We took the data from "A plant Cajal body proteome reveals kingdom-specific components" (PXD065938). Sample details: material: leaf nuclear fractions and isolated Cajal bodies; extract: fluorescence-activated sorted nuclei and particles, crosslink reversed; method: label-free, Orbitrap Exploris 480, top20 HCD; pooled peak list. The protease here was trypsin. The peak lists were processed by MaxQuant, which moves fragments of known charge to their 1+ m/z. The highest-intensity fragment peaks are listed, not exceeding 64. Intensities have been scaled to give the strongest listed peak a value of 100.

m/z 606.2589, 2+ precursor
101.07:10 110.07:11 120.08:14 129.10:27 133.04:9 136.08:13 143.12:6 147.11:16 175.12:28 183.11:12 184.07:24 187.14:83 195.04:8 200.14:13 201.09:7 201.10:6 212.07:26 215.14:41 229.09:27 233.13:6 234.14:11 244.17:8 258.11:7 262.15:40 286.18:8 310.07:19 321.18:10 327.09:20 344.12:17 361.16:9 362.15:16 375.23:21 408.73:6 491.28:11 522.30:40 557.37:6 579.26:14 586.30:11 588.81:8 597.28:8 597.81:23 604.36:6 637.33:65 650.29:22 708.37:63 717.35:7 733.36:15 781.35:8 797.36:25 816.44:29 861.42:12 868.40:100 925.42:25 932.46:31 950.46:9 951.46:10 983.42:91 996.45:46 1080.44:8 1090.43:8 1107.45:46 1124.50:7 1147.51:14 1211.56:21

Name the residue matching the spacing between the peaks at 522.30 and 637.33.
A residue mass of 115.03, that of aspartate (D), matches the observed gap of 115.03.

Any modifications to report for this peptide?
Yes - carbamidomethylation on C4.

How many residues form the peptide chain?
A total of 10 residues.

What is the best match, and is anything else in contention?
NNDC[Carbamidomethyl]ADFISR - near certain

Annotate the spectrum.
[(175.12, "y1"), (262.15, "y2"), (375.23, "y3"), (522.30, "y4"), (637.33, "y5"), (708.37, "y6"), (868.40, "y7"), (983.42, "y8"), (229.09, "b2"), (344.12, "b3"), (1080.44, "y9-NH3"), (212.07, "b2-NH3"), (327.09, "b3-NH3"), (201.10, "a2"), (120.08, "imm F"), (133.04, "imm C(cam)")]

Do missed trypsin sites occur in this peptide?
There are none.

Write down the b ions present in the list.
b2 and b3.